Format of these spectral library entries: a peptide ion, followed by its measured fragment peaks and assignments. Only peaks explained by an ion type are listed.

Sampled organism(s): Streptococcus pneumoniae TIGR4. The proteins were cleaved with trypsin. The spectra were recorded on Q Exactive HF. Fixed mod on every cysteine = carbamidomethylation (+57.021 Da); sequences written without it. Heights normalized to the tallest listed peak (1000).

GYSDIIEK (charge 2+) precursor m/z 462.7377
704.3874 ... 104 "y6"
502.3167 ... 95 "y4"
389.2397 ... 133 "y3"
316.1482 ... 229 "SDI internal"
276.1586 ... 150 "y2"
258.1441 ... 145 "y2-18"
221.0904 ... 100 "b2"
193.0968 ... 1000 "a2"
147.1131 ... 245 "y1"
136.0758 ... 955 "imm(Y)"
130.0864 ... 124 "y1-17"
129.1024 ... 266 "y1-18"
86.0969 ... 643 "imm(L/I)"
84.0812 ... 179 "imm(K-17)"
Confidence: confident

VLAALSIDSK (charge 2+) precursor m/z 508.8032
804.4313 ... 312 "y8"
733.4057 ... 148 "y7"
549.2810 ... 385 "y5"
462.2504 ... 112 "y4"
349.1741 ... 232 "y3"
284.1968 ... 185 "b3"
256.1642 ... 242 "LAA internal"
234.1428 ... 336 "y2"
213.1588 ... 741 "b2"
129.1025 ... 173 "y1-18"
86.0970 ... 1000 "imm(L/I)"
72.0813 ... 878 "imm(V)"
Confidence: confident